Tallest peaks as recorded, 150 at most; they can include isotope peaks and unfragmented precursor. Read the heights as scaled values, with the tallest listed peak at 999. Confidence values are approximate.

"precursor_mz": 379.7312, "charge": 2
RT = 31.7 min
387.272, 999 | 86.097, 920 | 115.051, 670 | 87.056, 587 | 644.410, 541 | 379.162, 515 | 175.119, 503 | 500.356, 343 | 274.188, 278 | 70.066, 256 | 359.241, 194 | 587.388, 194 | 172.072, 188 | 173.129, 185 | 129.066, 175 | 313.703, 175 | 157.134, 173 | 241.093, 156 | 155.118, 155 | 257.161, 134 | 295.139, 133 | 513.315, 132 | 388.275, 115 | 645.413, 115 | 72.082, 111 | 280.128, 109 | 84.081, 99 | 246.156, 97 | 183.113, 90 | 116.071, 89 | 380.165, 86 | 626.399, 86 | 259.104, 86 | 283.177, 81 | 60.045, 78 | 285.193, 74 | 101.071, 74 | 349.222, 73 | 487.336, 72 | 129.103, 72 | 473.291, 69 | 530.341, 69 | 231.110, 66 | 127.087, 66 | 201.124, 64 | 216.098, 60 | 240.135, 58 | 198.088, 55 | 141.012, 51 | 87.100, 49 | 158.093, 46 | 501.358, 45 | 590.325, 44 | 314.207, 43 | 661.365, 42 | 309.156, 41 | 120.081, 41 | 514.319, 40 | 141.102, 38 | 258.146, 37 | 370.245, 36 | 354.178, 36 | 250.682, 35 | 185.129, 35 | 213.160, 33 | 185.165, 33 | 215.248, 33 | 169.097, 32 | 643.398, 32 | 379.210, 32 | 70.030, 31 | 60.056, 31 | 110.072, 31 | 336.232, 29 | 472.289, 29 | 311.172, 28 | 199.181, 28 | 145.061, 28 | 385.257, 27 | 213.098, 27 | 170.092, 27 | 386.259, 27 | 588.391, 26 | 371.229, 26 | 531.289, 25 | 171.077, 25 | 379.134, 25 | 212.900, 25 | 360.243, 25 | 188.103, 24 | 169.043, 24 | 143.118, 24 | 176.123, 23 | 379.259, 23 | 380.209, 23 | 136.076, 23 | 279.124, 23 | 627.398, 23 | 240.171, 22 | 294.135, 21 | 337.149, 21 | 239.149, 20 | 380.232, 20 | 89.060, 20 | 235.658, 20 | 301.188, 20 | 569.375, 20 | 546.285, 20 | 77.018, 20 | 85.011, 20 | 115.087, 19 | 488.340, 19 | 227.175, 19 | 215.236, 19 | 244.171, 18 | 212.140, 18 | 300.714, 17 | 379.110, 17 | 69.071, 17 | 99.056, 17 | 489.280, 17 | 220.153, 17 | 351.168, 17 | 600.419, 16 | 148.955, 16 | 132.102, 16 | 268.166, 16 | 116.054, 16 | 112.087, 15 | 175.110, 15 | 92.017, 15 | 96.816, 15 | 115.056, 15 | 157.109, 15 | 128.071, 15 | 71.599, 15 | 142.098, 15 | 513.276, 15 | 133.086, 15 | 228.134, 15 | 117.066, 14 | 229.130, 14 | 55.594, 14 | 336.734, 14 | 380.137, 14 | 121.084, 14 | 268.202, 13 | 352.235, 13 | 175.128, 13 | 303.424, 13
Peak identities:
ion	m/z
y1	175.119
y2	274.188
y3	387.272
y5	587.388
y6	644.410
b1	115.051
b2	172.072
y1-H2O	157.109
y1-NH3	158.093
y2-NH3	257.161
y3-NH3	370.245
y4-H2O^2+	235.658
y5-H2O	569.375
y5-H2O^2+	285.193
y6-H2O	626.399
y6-H2O^2+	313.703
b4-H2O	354.178
a1	87.056
internal VT-CO	173.129
internal VT-H2O	183.113
internal LV-CO	185.165
internal VT	201.124
internal LV	213.160
internal GVT-H2O	240.135
internal GVT	258.146
internal VTL	314.207
internal GVTL	371.229
V immonium	72.082
L/I immonium	86.097
R-NH3 immonium	112.087
L/I immonium 13C	87.100
b1 13C	116.054
y1 13C	176.123
y3 13C	388.275
y5 13C	588.391
y6-H2O 13C	627.398
y6 13C	645.413
Call: [Carbamyl]-AGVTLVR, probability 0.90
Modifications: carbamylation on the N-terminus
Molecular formula: C32H59N11O10
Error: +4.2 ppm
Cleavages seen: 5 of 6
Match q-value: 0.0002
Taxon: Candidatus Nitrospira
Observed mass: 757.448 Da
Order taken from the database: V3-T4

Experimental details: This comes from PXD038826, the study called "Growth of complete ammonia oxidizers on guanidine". organism=Candidatus Nitrospira inopinata. Proteins were cut into peptides with trypsin. Which instrument and fragmentation? Q Exactive HF and HCD.